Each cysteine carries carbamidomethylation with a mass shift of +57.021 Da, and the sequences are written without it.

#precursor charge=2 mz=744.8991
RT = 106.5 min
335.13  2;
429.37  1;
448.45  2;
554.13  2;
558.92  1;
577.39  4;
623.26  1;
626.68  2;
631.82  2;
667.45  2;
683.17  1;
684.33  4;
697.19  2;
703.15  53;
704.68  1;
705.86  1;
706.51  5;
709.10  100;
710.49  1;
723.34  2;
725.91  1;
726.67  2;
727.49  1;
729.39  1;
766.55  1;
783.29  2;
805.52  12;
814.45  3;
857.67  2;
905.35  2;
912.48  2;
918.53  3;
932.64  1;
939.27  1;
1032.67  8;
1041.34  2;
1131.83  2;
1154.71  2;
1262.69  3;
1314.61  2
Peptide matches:
1. LLMVNIVEEICR: 99%
Modified residues: only the fixed ones; Precursor error: -0.2 ppm; Bonds covered: 9 of 11; Taxon: Saccharomyces cerevisiae; Precursor neutral mass: 1487.784 Da
Peak identities: 335.13 y2, 577.39 y4, 684.33 b6, 706.51 y5, 805.52 y6, 918.53 y7, 1032.67 y8, 1131.83 y9, 1154.71 b10, 1262.69 y10, 1314.61 b11

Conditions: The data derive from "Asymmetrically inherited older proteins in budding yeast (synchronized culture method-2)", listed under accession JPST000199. The biological material was derived from Saccharomyces cerevisiae. The digest was prepared with trypsin. Spectra from LTQ Orbitrap. Fragments were measured at unit resolution, so match them within 0.5 m/z.